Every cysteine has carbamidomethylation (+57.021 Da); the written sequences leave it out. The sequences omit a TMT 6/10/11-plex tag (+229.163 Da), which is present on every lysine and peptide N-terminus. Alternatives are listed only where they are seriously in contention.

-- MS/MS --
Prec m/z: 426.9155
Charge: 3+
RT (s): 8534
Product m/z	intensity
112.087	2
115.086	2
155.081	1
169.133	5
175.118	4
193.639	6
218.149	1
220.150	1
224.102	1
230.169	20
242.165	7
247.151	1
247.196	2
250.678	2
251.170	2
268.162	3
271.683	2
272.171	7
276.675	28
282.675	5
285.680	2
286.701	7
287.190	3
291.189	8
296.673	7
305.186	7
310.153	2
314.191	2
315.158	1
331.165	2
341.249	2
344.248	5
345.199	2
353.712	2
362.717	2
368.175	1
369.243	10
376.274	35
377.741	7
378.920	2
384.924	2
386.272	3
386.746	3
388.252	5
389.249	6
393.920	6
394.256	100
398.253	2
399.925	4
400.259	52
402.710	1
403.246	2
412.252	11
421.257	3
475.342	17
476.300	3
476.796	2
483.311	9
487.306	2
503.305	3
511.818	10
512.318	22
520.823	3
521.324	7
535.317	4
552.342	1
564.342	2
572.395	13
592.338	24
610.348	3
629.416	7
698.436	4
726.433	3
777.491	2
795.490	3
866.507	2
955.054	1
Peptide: RPS[+79.9663]GPVK
Probability: 0.99
Other possibilities: none
Molecular formula: C48[13C]8H98N13[15N]2O16P
Mass error: -1.2 ppm
Backbone bonds with an ion: 6 of 6
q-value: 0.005
Protein match: J domain-containing protein (CHLRE_10g420100v5, A0A2K3D945)
Protein positions: 160-166
Protein's organism: Chlamydomonas reinhardtii
Residues the ladder does not order: none
Annotation: immonium R-NH3 (112.087); int GP (155.081); b1++ (193.639); cleaved tag (230.169); b2++ (242.165); b3-H3PO4++ (276.675); y3++ (286.701); b4-H3PO4++ (305.186); b5-H3PO4++ (353.712); y1 (376.274); b1 (386.272); parent-H3PO4+++ (394.256); y6-H3PO4++ (398.253); b6-H3PO4++ (403.246); y2 (475.342); b3-H3PO4 (552.342); y3 (572.395); y4 (629.416); y5-H3PO4 (698.436); y6-H3PO4 (795.490)

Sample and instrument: organism=Chlamydomonas reinhardtii. Enzymatic digestion was performed using trypsin. The data were collected using HCD fragmentation.